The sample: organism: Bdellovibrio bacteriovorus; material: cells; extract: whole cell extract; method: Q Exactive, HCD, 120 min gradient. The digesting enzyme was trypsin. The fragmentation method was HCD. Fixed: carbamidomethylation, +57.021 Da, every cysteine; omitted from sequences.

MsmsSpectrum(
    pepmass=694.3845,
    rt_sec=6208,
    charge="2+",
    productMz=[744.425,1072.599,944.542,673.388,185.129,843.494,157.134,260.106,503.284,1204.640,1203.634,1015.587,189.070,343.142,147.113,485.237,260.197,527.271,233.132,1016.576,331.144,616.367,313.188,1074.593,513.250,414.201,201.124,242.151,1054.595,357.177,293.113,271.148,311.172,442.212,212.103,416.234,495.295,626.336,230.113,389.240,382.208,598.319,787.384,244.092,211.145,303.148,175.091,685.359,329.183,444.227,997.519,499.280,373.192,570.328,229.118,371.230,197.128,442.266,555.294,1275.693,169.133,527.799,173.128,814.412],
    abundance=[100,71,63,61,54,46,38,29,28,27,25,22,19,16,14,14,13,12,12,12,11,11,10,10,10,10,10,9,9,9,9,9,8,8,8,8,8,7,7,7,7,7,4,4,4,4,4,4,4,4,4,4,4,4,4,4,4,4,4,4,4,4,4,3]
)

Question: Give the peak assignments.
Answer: 147.113: y1; 260.197: y2; 389.240: y3; 503.284: y4; 616.367: y5; 673.388: y6; 744.425: y7; 843.494: y8; 944.542: y9; 1015.587: y10; 1072.599: y11; 1203.634: y12; 185.129: b2; 373.192: b4; 444.227: b5; 371.230: y3-H2O; 1054.595: y11-H2O; 527.799: y11-H2O 2+; 626.336: b7-H2O; 157.134: a2; 416.234: a5; 173.128: int. TV-CO; 189.070: int. MG; 201.124: int. TV; 212.103: int. GAT-H2O; 230.113: int. GAT; 242.151: int. AGL; 244.092: int. NE; 260.106: int. AMG; 329.183: int. GATV; 331.144: int. AMGA; 357.177: int. LNE; 414.201: int. GLNE; 1204.640: y12 M+1

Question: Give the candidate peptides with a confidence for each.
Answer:
1. LAMGATVAGLNEIK (confidence 99%)

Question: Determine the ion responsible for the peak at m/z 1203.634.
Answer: At m/z 1203.634 the ion is y12, which denotes the last 12 residues (MGATVAGLNEIK), charge 1+.

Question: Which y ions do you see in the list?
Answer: y1, y2, y3, y4, y5, y6, y7, y8, y9, y10, y11 and y12.